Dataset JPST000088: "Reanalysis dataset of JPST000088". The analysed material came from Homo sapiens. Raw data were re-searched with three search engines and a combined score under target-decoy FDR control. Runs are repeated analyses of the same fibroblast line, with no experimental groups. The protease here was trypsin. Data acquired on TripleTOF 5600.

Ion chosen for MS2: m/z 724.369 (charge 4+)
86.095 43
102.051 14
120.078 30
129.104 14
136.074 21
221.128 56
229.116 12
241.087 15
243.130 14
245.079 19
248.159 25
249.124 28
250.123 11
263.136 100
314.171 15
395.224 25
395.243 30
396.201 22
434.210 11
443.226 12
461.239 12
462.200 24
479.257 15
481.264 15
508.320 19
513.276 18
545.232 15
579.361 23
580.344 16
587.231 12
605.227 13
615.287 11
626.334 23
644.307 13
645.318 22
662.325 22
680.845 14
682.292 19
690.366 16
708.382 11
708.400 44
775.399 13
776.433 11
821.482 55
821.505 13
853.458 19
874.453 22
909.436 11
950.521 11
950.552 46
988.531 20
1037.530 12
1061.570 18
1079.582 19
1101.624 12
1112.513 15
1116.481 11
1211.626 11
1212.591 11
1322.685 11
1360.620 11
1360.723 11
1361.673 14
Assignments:
m/z 248.159: y_2+
m/z 395.224: y_3+
m/z 508.320: y_4+
m/z 579.361: y_5+
m/z 708.400: y_6+
m/z 821.482: y_7+
m/z 950.521: y_8+
m/z 249.124: b_2+
m/z 396.201: b_3+
m/z 874.453: b_7+
m/z 680.845: b_12++
m/z 129.104: y_1-H2O+
m/z 1061.570: y_9-NH3+
m/z 221.128: a_2+
m/z 314.171: int. LEA
m/z 461.239: int. EALF
m/z 86.095: L/I immonium
m/z 120.078: F immonium
Putative peptide: TFFILHDINSDGVLDEQELEALFTK (confidence 0.90)
Molecular formula: C132H200N30O43; Calculated monoisotopic mass: 2893.4386 Da; Share of listed intensity explained: 37%; Bond coverage: 11 of 24; Taxon: Homo sapiens; Measured neutral mass: 2893.447 Da